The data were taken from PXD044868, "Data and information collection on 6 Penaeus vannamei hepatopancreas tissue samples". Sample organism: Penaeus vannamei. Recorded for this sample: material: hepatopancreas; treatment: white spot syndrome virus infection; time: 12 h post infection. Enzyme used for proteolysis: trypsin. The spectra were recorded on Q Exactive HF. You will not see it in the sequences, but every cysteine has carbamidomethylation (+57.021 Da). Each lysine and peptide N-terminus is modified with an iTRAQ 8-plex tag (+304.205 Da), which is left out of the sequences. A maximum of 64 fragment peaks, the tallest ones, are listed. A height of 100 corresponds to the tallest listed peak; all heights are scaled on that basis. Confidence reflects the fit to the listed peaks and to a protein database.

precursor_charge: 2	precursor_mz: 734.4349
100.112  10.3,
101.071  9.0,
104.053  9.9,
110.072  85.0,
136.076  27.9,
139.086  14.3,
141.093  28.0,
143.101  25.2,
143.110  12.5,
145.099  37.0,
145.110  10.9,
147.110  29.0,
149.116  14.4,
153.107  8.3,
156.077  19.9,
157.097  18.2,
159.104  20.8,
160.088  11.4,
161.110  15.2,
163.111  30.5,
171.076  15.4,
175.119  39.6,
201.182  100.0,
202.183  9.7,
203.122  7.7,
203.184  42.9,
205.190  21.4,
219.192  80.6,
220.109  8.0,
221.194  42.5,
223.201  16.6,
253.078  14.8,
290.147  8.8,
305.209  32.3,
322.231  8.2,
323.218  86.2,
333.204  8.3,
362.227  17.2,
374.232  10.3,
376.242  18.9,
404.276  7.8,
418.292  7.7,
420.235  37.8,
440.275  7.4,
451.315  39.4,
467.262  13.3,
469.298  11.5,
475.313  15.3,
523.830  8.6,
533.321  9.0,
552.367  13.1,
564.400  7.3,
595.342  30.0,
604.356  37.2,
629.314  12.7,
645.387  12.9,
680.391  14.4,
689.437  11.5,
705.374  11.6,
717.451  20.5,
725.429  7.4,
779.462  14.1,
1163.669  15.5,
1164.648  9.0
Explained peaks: 451.315 is y(1) +K, 552.367 is y(2) +T, 689.437 is y(3) +H, 420.235 is b(1) +D, 533.321 is b(2) +L, 680.391 is b(3) +F, 779.462 is b(4) +V, 725.429 is precursor-H2O^2+, 110.072 is H immonium, 305.209 is tag ion
Leading candidate: DLFVHTK - 90%
Mods: only the fixed ones | Molecular formula: C54[13C]14H110N16[15N]2O17 | Calculated monoisotopic mass: 1466.8707 Da | Precursor mass error: -10.5 ppm | Backbone bonds with an ion: 6 of 6 | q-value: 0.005 | From protein: Glucosidase II subunit alpha (C7M84_001073, A0A3R7PRD0) | Protein positions: 461-467 | Organism: Penaeus vannamei | Neutral mass: 1466.855 Da